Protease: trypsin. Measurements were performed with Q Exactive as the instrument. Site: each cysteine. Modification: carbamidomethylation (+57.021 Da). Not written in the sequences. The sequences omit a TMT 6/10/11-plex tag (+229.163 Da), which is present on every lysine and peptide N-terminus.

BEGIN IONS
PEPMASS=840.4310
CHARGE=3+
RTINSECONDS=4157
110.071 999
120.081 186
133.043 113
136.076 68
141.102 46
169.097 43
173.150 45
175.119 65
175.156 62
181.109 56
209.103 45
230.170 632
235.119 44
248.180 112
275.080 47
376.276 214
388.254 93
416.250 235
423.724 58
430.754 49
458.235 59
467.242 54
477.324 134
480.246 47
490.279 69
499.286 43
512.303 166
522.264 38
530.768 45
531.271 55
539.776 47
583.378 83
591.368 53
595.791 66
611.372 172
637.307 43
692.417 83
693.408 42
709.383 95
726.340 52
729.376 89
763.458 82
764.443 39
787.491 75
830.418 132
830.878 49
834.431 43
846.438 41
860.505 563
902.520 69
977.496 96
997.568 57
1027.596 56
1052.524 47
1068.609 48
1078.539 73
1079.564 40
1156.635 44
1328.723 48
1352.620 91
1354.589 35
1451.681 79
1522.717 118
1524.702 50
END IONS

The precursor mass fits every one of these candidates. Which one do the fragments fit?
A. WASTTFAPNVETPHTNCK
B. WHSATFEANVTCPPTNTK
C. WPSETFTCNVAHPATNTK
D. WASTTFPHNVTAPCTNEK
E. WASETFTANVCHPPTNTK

Answer: C
Matched fragment ions of the b and y series: 3 for A, 8 for B, 19 for C, 4 for D and 7 for E.

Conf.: 0.99
Peak annotations:
110.071: imm(H)
230.170: whole tag
860.505: y6
416.250: b1
376.276: y1
120.081: imm(F)
477.324: y2
830.418: b5
1522.717: b11
133.043: imm(C(cam))
977.496: b6
388.254: a1
1352.620: b9
729.376: b4
692.417: y4
763.458: y5
1451.681: b10
1078.539: b7
490.279: y7-H2O++
997.568: y7
181.109: internal AH-CO
591.368: y3
430.754: y6++
1068.609: y8
275.080: internal CN
1052.524: y17++
141.102: internal PA-CO
209.103: internal AH
235.119: internal HP
834.431: precursor-H2O+++
169.097: internal PA
499.286: y7++